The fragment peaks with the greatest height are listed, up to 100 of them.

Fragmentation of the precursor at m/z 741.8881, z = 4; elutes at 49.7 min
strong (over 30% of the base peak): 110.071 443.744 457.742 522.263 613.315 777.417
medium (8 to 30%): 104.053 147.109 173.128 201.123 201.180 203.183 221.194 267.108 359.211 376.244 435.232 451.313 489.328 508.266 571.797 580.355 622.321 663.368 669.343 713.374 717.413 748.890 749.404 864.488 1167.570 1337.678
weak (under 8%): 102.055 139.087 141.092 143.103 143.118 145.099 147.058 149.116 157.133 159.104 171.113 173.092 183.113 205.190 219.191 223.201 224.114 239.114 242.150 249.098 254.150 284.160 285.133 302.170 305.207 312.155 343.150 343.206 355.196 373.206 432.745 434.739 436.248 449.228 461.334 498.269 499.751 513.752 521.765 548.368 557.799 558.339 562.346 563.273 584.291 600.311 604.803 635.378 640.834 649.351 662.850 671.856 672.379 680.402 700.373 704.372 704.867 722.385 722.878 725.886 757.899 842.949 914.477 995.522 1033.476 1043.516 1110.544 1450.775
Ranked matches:
* [iTRAQ8plex]-ALC[Propionamide]NHEVTVTAIGIGDMFHEK[iTRAQ8plex] - 90%
PTMs: an iTRAQ 8-plex tag on the N-terminus, propionamide on C3 and an iTRAQ 8-plex tag on K21
Calculated mass: 2963.5459 Da
Mass error: -7.6 ppm
Explained intensity: 72%
Cleavages seen: 20 of 20
Source protein: Collagen type VI alpha 2 chain (COL6A2, A0A8C2P5N3)
Protein's organism: Capra hircus
Order not fixed by the main ion series: none
What each peak is:
ion	m/z
y1	451.313
y2	580.355
y3	717.413
y3++	359.211
y4	864.488
y4++	432.745
y5	995.522
y5++	498.269
y6	1110.544
y7	1167.570
y7++	584.291
y8++	640.834
y9	1337.678
y9++	669.343
y10	1450.775
y10++	725.886
b1	376.244
b2	489.328
b3	663.368
b4	777.417
b5	914.477
b5++	457.742
b6	1043.516
b6++	522.263
b7++	571.797
b8++	622.321
b9++	671.856
b10++	722.385
b11++	757.899
b13++	842.949
y2-H2O	562.346
b5-NH3++	449.228
b6-NH3++	513.752
b7-NH3++	563.273
b8-H2O++	613.315
b9-H2O++	662.850
b10-H2O++	713.374
b11-H2O++	748.890
a2	461.334
a3	635.378
internal IG-CO	143.118
internal IG	171.113
internal TA	173.092
internal VT-CO	173.128
internal VT-H2O	183.113
internal VT	201.123
internal HE-CO	239.114
internal AIG	242.150
internal HE-H2O	249.098
internal HE	267.108
internal TVT-H2O	284.160
internal FH	285.133
internal TVT	302.170
internal TVTA	373.206
E immonium	102.055
M immonium	104.053
H immonium	110.071

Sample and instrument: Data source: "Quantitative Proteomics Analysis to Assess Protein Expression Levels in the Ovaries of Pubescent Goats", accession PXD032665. The sample was prepared from Capra hircus. The sample: strain: Anhui white goat; material: ovary; itraq mix: prepubertal and pubertal ovaries. Proteolytic enzyme: trypsin. MS instrument: Q Exactive HF.